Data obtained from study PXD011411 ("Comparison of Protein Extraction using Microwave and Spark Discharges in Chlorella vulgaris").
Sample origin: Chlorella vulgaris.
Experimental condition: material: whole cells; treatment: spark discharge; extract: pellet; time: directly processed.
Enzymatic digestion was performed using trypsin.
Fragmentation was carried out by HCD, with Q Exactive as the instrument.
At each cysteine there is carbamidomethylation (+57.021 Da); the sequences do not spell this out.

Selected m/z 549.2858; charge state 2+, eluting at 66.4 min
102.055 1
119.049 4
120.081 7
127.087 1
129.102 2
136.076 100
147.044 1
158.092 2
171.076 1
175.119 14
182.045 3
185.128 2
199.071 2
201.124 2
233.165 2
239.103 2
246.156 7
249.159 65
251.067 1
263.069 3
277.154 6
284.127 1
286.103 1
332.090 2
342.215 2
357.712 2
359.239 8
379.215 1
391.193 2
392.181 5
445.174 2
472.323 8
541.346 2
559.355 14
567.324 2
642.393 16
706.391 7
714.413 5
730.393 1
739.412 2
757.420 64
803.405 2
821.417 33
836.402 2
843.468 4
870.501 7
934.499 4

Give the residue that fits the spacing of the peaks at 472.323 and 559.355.
Spacing 87.032 -> serine (S), residue mass 87.032.

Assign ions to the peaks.
175.119 -> y1 +R, 246.156 -> y2 +A, 359.239 -> y3 +L, 472.323 -> y4 +I, 559.355 -> y5 +S, 706.391 -> y6 +M(ox), 821.417 -> y7 +D, 934.499 -> y8 +I, 277.154 -> b2 +YI, 392.181 -> b3 +D, 158.092 -> y1-NH3, 342.215 -> y3-NH3, 541.346 -> y5-H2O, 642.393 -> y6-CH4SO, 757.420 -> y7-CH4SO, 803.405 -> y7-H2O, 870.501 -> y8-CH4SO, 249.159 -> a2, 185.128 -> int LA, 201.124 -> int SI, 263.069 -> int DM(ox), 136.076 -> immonium Y

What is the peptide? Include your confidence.
YIDM(ox)SILAR (99%)

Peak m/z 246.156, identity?
The annotation at m/z 246.156 is y2, which stands for the last 2 residues (AR), charge 1+.

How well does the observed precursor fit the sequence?
The calculated m/z comes out at 549.2866, for an error of -1.5 ppm.